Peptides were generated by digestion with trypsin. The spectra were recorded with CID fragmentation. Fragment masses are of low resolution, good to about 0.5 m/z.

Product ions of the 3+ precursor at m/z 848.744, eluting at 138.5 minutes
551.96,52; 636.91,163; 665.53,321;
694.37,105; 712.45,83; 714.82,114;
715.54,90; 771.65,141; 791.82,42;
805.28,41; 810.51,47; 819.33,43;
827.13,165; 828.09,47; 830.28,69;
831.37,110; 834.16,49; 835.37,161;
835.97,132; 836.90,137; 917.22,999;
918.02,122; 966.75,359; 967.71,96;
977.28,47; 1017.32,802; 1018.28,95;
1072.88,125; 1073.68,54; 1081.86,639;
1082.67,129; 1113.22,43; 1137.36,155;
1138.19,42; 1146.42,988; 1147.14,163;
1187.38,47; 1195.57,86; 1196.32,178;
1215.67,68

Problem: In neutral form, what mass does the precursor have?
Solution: In daltons, 2543.210, from (m/z − 1.00728) × 3.

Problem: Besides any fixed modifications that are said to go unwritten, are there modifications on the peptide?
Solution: Modified: yes (carbamidomethylation on C21).

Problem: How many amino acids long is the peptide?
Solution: A total of 24 residues.

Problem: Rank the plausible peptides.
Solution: GPVEETVYQLVGGLRSGMGYC(+57.02)GSK, high, 99%

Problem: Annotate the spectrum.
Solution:
636.91	y12++ or b12++
665.53	y13++ or b13++
694.37	b7-H2O
712.45	b7
714.82	y14++
771.65	y15++
835.37	y16++
917.22	y17++
966.75	y18++
1017.32	y19++
1081.86	y20++
1146.42	y21++
1147.14	b22-H2O++
1195.57	y22++

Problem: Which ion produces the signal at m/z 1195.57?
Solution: Assignment for m/z 1195.57: y22++, i.e. the last 22 residues (VEETVYQLVGGLRSGMGYCGSK), charge 2+.

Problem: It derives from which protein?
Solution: Inosine-5'-monophosphate dehydrogenase (guaB, P21879), residues 426 to 449.

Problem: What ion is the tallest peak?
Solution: The signal at m/z 917.22 is annotated y17++: the last 17 residues (YQLVGGLRSGMGYCGSK), charge 2+.